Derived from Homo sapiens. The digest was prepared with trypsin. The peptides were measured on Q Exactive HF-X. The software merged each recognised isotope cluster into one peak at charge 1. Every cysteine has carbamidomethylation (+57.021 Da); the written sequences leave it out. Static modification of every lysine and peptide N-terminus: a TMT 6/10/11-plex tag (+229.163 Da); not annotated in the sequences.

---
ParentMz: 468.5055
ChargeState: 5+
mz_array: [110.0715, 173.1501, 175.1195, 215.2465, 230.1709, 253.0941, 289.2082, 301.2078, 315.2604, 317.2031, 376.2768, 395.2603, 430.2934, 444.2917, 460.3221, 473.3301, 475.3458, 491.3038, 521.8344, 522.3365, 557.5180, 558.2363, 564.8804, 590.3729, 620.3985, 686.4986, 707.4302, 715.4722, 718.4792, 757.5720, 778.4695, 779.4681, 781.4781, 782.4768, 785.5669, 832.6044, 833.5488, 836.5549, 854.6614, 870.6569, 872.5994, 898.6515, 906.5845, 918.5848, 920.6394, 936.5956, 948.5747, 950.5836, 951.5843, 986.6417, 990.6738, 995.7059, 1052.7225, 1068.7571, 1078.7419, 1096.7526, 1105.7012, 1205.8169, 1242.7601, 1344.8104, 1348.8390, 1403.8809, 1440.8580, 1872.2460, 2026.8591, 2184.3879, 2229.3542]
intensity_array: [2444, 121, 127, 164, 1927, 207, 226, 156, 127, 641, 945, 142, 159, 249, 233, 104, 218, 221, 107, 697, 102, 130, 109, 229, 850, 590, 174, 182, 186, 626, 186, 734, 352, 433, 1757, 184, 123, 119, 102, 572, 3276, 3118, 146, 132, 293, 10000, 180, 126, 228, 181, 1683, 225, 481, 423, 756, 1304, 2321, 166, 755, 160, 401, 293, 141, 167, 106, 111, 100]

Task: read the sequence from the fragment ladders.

A precursor at m/z 468.5055 with charge 5+ means a neutral mass of 2337.491 Da.

y ladder, starting at 19.018 for water plus a proton, read from the C-terminus:
y1 376.2768: +357.2590 = K(+229.16)
y2 475.3458: +99.0690 = V
y3 832.6044: +357.2586 = K(+229.16)
y5 990.6738: +158.0694 = tentatively A + S, or G + T, order unknown
y6 1105.7012: +115.0274 = D
y7 1242.7601: +137.0589 = H
y9 1440.8580: +198.0979 = tentatively P + T, order unknown
End of the y ladder to MH+: 897.64 = residues left unassigned

We read the b series from the N-terminus, starting from a proton (1.007):
b2 686.4986: +685.4913 = tentatively K(+229.16) + V, after taking off the terminal +229.16, order unknown
b3 785.5669: +99.0683 = V
b4 898.6515: +113.0846 = L/I
b5 995.7059: +97.0544 = P
b6 1096.7526: +101.0467 = T
b8 1348.8390: +252.0864 = tentatively D + H, order unknown

Sequence with mass gaps: (685.4913 Da)VLPTHD(158.0694 Da)KVK. L = Leu or Ile.

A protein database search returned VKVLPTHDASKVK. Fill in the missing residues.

The gap of 685.4913 is (+229.16)-VK(+229.16), calculated 685.489.
The gap of 158.0694 is AS, calculated 158.069.
Whole peptide: calculated 2337.492 Da, measured 2337.491.

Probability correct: 0.99
Peak assignments: 898.65 -> b4, 110.07 -> immonium H, 1105.70 -> y6, 230.17 -> tag ion, 785.57 -> b3, 990.67 -> y5, 1096.75 -> b6, 376.28 -> y1, 1078.74 -> b6-H2O, 1242.76 -> y7, 757.57 -> a3, 686.50 -> b2, 870.66 -> a4, 1068.76 -> a6, 1348.84 -> b8, 460.32 -> y4++, 995.71 -> b5, 475.35 -> y2, 253.09 -> int HD, 832.60 -> y3, 1440.86 -> y9